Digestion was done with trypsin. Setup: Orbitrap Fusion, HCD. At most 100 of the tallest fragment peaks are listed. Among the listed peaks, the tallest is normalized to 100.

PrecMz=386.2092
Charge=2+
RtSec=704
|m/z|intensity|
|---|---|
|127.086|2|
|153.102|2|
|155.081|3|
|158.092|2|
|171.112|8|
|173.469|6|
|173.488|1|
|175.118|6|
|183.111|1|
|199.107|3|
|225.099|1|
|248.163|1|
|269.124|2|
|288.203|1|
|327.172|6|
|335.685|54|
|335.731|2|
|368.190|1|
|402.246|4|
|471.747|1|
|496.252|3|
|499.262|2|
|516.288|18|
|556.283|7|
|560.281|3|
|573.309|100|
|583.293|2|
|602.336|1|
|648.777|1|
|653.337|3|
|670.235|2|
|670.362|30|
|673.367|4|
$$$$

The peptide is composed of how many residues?
7 amino acid residues.

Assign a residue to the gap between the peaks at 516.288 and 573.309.
Gap: 57.021 | Match: glycine (G) | Residue mass: 57.021

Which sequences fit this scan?
1. TPGNNLR, secure, 99%

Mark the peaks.
175.12  y1
288.20  y2
402.25  y3
516.29  y4
573.31  y5
670.36  y6
335.69  y6^2
199.11  b2
158.09  y1-NH3
499.26  y4-NH3
556.28  y5-NH3
653.34  y6-NH3
327.17  y6-NH3^2
171.11  a2
127.09  internal-PG-CO
155.08  internal-PG
269.12  internal-PGN
496.25  internal-PGNNL

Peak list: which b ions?
b2.

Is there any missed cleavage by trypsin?
None present.